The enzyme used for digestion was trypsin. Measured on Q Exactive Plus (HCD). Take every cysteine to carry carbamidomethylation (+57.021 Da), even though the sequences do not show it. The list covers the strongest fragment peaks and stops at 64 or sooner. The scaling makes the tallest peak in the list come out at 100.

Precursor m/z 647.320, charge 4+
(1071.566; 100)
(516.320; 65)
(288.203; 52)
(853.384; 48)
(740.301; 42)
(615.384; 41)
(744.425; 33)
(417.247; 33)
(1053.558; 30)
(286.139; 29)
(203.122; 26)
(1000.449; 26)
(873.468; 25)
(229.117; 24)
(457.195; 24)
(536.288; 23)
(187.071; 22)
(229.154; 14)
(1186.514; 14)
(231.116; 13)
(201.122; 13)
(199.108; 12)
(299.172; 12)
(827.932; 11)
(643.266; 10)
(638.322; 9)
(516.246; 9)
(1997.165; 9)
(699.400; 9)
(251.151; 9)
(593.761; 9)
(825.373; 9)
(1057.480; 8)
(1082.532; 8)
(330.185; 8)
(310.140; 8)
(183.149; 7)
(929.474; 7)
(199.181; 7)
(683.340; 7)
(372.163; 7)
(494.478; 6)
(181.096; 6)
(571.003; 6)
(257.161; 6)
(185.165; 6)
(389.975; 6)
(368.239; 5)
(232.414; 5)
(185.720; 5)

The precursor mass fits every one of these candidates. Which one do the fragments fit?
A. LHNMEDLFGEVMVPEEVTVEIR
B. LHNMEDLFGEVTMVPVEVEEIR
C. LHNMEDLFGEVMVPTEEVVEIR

Answer C: LHNMEDLFGEVMVPTEEVVEIR.

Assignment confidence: 0.99
Fragment assignments: int. PT-H2O 181.096 | int. GE 187.071 | int. PT 199.108 | int. DL-CO 201.122 | int. VM-CO 203.122 | int. DL 229.117 | int. VM 231.116 | b2+ 251.151 | int. GEV 286.139 | y2+ 288.203 | int. VMV 330.185 | y3+ 417.247 | int. PTEE 457.195 | y4+ 516.320 | y9++ 536.288 | b10++ 593.761 | y5+ 615.384 | b6+ 740.301 | y6+ 744.425 | b7+ 853.384 | y7+ 873.468 | b8+ 1000.449 | y9-H2O+ 1053.558 | b9+ 1057.480 | y9+ 1071.566 | b10+ 1186.514